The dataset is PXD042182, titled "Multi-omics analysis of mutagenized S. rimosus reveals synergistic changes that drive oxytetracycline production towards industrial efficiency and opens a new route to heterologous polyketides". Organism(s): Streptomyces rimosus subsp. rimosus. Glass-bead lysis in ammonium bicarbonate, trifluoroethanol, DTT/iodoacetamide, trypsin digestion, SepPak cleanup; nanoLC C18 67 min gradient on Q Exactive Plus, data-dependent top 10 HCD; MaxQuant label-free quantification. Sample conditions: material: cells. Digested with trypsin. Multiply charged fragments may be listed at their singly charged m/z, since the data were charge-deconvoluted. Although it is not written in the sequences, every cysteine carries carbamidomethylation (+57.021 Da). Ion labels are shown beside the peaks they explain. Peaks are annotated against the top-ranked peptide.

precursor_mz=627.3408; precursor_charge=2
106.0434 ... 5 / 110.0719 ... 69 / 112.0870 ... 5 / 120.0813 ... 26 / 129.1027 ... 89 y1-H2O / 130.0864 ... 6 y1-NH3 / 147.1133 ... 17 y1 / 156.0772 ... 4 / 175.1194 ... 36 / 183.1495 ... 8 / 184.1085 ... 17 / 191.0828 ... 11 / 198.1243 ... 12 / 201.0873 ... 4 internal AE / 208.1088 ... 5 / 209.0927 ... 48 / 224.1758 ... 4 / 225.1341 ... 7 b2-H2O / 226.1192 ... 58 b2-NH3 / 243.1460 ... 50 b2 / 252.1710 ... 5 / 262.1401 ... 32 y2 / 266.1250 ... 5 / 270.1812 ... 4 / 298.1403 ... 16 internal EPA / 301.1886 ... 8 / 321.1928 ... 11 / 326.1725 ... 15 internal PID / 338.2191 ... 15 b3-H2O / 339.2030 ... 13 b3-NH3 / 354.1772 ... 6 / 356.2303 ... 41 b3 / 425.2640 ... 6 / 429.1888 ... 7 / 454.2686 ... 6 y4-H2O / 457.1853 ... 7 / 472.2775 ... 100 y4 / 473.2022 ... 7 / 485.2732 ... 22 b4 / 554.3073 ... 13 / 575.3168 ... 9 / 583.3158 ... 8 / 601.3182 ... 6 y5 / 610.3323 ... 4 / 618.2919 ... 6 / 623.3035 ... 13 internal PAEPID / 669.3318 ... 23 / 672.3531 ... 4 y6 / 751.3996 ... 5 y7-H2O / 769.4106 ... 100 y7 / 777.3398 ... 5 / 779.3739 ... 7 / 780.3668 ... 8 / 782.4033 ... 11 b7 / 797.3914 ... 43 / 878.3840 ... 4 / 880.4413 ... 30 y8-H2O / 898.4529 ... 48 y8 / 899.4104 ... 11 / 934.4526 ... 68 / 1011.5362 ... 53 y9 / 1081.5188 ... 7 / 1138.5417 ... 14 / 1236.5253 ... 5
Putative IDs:
1. NKIEPAEPIDK	firm
Modified residues: none; Monoisotopic mass: 1252.6663 Da; Share of listed intensity explained: 58%; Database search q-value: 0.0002; Observed mass: 1252.667 Da; Stretches of unproven order: N1-K2, P8-I9